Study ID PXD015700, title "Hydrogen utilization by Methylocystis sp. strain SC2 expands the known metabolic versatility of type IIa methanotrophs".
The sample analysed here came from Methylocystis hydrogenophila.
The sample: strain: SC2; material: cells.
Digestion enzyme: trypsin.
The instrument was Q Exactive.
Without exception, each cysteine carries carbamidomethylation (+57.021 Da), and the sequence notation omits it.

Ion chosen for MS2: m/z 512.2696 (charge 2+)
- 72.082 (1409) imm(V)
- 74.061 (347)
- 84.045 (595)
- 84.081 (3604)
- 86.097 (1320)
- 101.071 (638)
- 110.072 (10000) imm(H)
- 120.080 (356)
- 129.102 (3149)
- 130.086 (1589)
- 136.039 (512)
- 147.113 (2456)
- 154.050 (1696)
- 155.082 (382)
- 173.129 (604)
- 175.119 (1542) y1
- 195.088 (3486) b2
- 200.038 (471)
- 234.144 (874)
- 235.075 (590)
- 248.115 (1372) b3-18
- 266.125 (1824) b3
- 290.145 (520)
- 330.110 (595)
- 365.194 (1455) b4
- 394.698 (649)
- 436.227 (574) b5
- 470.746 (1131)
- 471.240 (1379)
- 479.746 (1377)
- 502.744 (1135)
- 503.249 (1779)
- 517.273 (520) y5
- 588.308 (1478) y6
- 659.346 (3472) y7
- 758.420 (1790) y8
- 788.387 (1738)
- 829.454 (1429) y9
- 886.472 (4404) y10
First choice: HGAVAAASPSR, probability 99%
Bond coverage: 7 of 10 | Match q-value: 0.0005 | Protein: Sulfate adenylyltransferase subunit 1 (cysN, A0A3G8M5G0) | Protein positions: 2-12 | Precursor neutral mass: 1022.525 Da